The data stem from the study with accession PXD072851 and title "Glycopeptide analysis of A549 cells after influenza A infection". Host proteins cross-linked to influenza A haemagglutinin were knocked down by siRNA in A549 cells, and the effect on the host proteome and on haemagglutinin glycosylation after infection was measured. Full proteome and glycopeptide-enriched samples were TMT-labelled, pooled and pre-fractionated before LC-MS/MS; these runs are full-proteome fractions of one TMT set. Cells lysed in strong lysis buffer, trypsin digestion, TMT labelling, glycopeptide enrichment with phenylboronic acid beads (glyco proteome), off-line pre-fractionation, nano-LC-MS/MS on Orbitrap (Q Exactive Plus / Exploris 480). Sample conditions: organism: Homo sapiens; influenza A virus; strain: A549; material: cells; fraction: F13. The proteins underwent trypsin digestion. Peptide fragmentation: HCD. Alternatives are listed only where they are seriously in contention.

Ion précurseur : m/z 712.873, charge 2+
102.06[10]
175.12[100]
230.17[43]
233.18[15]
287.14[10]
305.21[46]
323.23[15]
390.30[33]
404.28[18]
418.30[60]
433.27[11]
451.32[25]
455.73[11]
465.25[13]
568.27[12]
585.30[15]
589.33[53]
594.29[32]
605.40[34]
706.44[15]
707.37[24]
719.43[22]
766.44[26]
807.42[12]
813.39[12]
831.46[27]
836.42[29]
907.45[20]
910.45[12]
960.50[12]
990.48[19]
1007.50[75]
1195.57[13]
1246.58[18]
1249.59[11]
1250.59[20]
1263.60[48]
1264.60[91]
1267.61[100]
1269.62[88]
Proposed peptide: (tmtpro)-C(cam)EIEATLER
ID confidence: very strong, 99%
Formula: C53[13C]7H102N14[15N]2O21S
Calculated monoisotopic mass: 1423.7302 Da
Backbone bonds with an ion: 6 of 8
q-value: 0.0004
Organism: Homo sapiens
Neutral mass: 1423.731 Da
Residues the ladder does not order: T6-E8
What each peak is:
  175.12 y1
  589.33 y5
  305.21 tag ion
  594.29 b2
  836.42 b4
  831.46 y7
  707.37 b3
  907.45 b5
  990.48 b6-H2O
  465.25 b1
  960.50 y8
  287.14 y2-NH3
  102.06 imm E